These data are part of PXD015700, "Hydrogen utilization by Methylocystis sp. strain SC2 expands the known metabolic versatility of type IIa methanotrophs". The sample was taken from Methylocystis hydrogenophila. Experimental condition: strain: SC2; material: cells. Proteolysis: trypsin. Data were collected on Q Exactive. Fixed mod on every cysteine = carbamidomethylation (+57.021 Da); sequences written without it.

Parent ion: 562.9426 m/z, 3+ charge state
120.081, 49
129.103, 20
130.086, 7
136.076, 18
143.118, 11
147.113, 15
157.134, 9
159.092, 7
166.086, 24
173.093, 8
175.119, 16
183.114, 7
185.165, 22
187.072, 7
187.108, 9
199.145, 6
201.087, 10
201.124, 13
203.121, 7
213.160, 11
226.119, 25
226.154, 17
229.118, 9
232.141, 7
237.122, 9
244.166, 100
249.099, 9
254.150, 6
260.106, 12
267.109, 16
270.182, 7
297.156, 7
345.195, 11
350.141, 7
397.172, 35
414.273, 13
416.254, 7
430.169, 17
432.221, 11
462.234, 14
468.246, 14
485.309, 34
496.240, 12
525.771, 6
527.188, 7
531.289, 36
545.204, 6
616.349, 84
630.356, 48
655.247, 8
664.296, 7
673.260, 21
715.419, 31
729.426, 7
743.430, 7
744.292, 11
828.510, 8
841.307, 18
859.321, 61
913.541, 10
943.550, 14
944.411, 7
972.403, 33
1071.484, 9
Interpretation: EHYDQADLVMAGLPK
Confidence: 0.99
Runners-up: none
Mods: none | Elemental formula: C74H115N19O24S | Calculated monoisotopic mass: 1685.8083 Da | Intensity explained: 58% | Bonds covered: 12 of 14 | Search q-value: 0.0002 | Precursor neutral mass: 1685.806 Da | Order not shown by the fragments: E1-H2, G12-L13
Peak labels: 129.103 -> y1-18, 130.086 -> y1-17, 136.076 -> imm Y, 147.113 -> y1, 185.165 -> internal LV-28, 187.072 -> internal AD, 201.124 -> internal DL-28, 213.160 -> internal LV, 226.154 -> y2-18, 229.118 -> internal DL, 244.166 -> y2, 249.099 -> b2-18, 260.106 -> internal MAG, 267.109 -> b2, 414.273 -> y4, 430.169 -> b3, 485.309 -> y5, 527.188 -> b4-18, 545.204 -> b4, 616.349 -> y6, 655.247 -> b5-18, 673.260 -> b5, 715.419 -> y7, 744.292 -> b6, 828.510 -> y8, 841.307 -> b7-18, 859.321 -> b7, 944.411 -> a8, 972.403 -> b8, 1071.484 -> b9